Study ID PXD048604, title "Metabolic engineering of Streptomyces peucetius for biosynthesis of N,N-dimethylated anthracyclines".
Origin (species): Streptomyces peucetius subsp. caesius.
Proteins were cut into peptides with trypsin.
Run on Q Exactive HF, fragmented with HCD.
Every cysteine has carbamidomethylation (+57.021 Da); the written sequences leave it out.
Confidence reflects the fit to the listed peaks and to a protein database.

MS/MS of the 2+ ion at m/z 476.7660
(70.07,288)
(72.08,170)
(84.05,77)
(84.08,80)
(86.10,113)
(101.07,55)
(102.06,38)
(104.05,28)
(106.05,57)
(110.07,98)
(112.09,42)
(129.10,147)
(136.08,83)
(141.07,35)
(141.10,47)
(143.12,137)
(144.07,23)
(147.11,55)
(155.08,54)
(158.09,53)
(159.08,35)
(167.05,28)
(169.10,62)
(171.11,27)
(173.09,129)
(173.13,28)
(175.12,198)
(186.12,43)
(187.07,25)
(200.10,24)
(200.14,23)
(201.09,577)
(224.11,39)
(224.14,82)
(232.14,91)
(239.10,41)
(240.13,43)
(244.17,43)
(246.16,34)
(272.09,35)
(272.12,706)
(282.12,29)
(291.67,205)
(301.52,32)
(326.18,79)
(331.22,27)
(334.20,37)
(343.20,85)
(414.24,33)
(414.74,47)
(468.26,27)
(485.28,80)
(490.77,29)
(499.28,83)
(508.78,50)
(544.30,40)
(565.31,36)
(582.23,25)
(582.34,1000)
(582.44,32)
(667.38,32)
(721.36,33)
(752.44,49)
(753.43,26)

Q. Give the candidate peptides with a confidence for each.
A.
* AEAVPAAPAR | confident

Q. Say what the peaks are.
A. 70.07 -> Imm-P; 72.08 -> Imm-V; 84.05 -> Imm-E-18; 102.06 -> Imm-E; 112.09 -> Imm-R-17; 141.10 -> PA-28 internal; 143.12 -> AV-28 internal; 158.09 -> y1-17; 169.10 -> PA internal; 171.11 -> AV internal; 173.09 -> a2; 175.12 -> y1; 201.09 -> b2; 240.13 -> PAA internal; 246.16 -> y2; 272.12 -> b3; 291.67 -> y6^2+; 326.18 -> y3-17; 485.28 -> y5; 565.31 -> y6-17; 582.34 -> y6; 752.44 -> y8

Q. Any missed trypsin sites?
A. There are none.